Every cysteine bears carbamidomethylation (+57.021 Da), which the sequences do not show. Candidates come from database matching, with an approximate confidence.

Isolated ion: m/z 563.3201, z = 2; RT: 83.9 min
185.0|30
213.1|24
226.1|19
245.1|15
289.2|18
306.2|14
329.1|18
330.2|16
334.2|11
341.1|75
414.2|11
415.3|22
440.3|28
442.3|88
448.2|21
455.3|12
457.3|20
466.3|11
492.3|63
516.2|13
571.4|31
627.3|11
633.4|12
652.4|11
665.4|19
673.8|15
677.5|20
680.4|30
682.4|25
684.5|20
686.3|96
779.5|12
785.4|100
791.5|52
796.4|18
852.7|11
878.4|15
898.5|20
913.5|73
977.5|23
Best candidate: VIQVDEPGLR [near certain]
Modified residues: none
Theoretical neutral mass: 1124.6190 Da
Precursor mass error: +5.9 ppm
Matched intensity: 49%
Measured neutral mass: 1124.626 Da
Order taken from the database: V1-I2, P7-R10
Fragment assignments: [(213.1, "b2"), (341.1, "b3"), (440.3, "b4"), (442.3, "y4"), (457.3, "y8^2+"), (571.4, "y5"), (684.5, "b6"), (686.3, "y6"), (785.4, "y7"), (913.5, "y8")]

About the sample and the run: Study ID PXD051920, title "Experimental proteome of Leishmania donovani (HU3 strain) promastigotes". Sample: Leishmania donovani. Mid-log promastigotes lysed in SDS/urea buffer; S-Trap trypsin digestion or short-run SDS-PAGE in-gel digestion with trypsin or chymotrypsin; C18 desalting; nanoLC (180 min gradient, C18) on LTQ-Orbitrap Velos Pro, top-20 DDA with dynamic exclusion. Recorded for this sample: strain: HU3; material: promastigote cells; time: mid-logarithmic growth phase; medium: RPMI with 10% fetal bovine serum and hemin. Proteins were digested with trypsin. Recorded on LTQ Orbitrap Velos. Fragment masses are of low resolution, good to about 0.5 m/z.